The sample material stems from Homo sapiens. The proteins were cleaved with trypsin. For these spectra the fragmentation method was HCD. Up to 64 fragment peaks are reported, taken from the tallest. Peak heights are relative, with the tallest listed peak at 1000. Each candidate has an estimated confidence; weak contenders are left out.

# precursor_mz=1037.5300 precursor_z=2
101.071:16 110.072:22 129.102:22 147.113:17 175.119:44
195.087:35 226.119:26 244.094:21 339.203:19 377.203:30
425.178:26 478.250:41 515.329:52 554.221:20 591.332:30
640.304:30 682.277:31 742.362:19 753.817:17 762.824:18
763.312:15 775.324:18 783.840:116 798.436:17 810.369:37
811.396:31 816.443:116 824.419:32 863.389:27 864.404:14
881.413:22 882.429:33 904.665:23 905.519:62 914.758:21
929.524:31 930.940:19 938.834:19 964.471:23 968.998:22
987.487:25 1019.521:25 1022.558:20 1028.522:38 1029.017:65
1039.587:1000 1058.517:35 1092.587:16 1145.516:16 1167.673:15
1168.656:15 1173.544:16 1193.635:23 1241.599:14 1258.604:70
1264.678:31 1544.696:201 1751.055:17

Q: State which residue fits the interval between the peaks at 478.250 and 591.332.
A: Gap of 113.082 observed, consistent with residue mass 113.084 for leucine or isoleucine (L/I).

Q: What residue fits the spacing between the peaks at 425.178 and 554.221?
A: The match is glutamate (E): gap 129.043, residue mass 129.043.

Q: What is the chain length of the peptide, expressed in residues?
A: 18 residues in total.

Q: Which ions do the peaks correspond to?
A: 101.071 -> Q immonium | 110.072 -> H immonium | 129.102 -> y1-H2O | 147.113 -> y1 | 195.087 -> b2 | 339.203 -> int(LPQ) | 377.203 -> y3 | 425.178 -> b4 | 478.250 -> y4 | 554.221 -> b5 | 591.332 -> y5 | 682.277 -> b6 | 742.362 -> b13^2 | 798.436 -> y7-H2O | 810.369 -> b7 | 816.443 -> y7 | 863.389 -> b8-H2O | 881.413 -> b8 | 929.524 -> y8 | 964.471 -> b17^2 | 968.998 -> y17^2 | 1028.522 -> parent-H2O^2 | 1029.017 -> parent-NH3^2 | 1092.587 -> y9 | 1145.516 -> b10 | 1193.635 -> y10 | 1258.604 -> b11 | 1264.678 -> y11

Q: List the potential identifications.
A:
- HGTEEQKATYLPQLTTEK, 99%

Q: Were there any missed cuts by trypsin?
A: The peptide has 1, after K7.

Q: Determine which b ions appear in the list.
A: b2, b4, b5, b6, b7, b8, b10, b11, b13 and b17.

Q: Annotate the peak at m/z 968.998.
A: The identity of the m/z 968.998 peak is y17^2: the last 17 residues (GTEEQKATYLPQLTTEK), charge 2+.